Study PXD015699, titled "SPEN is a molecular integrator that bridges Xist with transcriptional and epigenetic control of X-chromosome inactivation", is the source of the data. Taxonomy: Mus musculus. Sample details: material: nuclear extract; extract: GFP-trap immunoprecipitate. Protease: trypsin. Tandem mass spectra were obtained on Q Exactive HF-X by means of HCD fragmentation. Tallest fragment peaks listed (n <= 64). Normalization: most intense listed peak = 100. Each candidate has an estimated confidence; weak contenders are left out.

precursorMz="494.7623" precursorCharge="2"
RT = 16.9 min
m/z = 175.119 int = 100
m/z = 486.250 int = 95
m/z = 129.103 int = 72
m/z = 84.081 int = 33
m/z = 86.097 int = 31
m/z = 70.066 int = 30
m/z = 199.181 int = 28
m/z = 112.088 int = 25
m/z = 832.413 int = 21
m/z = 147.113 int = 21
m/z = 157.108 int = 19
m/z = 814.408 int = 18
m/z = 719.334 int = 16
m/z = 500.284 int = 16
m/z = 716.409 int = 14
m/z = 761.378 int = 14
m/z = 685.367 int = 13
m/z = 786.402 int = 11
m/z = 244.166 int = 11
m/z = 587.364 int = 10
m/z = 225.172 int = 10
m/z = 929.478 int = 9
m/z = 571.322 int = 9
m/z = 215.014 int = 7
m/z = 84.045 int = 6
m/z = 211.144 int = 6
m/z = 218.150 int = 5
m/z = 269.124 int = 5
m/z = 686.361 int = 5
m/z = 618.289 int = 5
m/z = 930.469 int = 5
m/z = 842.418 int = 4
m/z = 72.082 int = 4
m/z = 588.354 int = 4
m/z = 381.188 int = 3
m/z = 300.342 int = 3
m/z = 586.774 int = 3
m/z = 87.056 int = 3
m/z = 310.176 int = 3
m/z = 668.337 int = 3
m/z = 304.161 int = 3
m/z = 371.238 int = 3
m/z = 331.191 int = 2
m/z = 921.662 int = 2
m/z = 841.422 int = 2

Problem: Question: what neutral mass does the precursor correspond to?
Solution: 987.510 Da, which is the difference m/z − 1.00728 multiplied by 2.

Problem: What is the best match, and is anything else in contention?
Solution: RLTEANER 99%

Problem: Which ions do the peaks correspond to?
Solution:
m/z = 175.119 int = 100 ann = y1
m/z = 486.250 int = 95 ann = precursor-NH3++
m/z = 129.103 int = 72 ann = n/a
m/z = 84.081 int = 33 ann = n/a
m/z = 86.097 int = 31 ann = immonium L/I
m/z = 70.066 int = 30 ann = n/a
m/z = 199.181 int = 28 ann = n/a
m/z = 112.088 int = 25 ann = immonium R-NH3
m/z = 832.413 int = 21 ann = y7
m/z = 147.113 int = 21 ann = n/a
m/z = 157.108 int = 19 ann = y1-H2O
m/z = 814.408 int = 18 ann = b7
m/z = 719.334 int = 16 ann = y6
m/z = 500.284 int = 16 ann = b4
m/z = 716.409 int = 14 ann = n/a
m/z = 761.378 int = 14 ann = n/a
m/z = 685.367 int = 13 ann = b6
m/z = 786.402 int = 11 ann = n/a
m/z = 244.166 int = 11 ann = n/a
m/z = 587.364 int = 10 ann = n/a
m/z = 225.172 int = 10 ann = n/a
m/z = 929.478 int = 9 ann = n/a
m/z = 571.322 int = 9 ann = b5
m/z = 215.014 int = 7 ann = n/a
m/z = 84.045 int = 6 ann = immonium E-H2O
m/z = 211.144 int = 6 ann = n/a
m/z = 218.150 int = 5 ann = n/a
m/z = 269.124 int = 5 ann = n/a
m/z = 686.361 int = 5 ann = n/a
m/z = 618.289 int = 5 ann = y5
m/z = 930.469 int = 5 ann = n/a
m/z = 842.418 int = 4 ann = n/a
m/z = 72.082 int = 4 ann = n/a
m/z = 588.354 int = 4 ann = n/a
m/z = 381.188 int = 3 ann = n/a
m/z = 300.342 int = 3 ann = n/a
m/z = 586.774 int = 3 ann = n/a
m/z = 87.056 int = 3 ann = immonium N
m/z = 310.176 int = 3 ann = n/a
m/z = 668.337 int = 3 ann = b6-NH3
m/z = 304.161 int = 3 ann = y2
m/z = 371.238 int = 3 ann = b3
m/z = 331.191 int = 2 ann = n/a
m/z = 921.662 int = 2 ann = n/a
m/z = 841.422 int = 2 ann = n/a

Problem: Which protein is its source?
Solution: Gem-associated protein 5 (Gemin5, Q8BX17), residues 1431 to 1438.

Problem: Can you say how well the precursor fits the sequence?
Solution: The expected m/z is 494.7622, making the error +0.3 ppm.

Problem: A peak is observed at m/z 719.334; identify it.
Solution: m/z 719.334 is assigned as y6, that is, the last 6 residues (TEANER), charge 1+.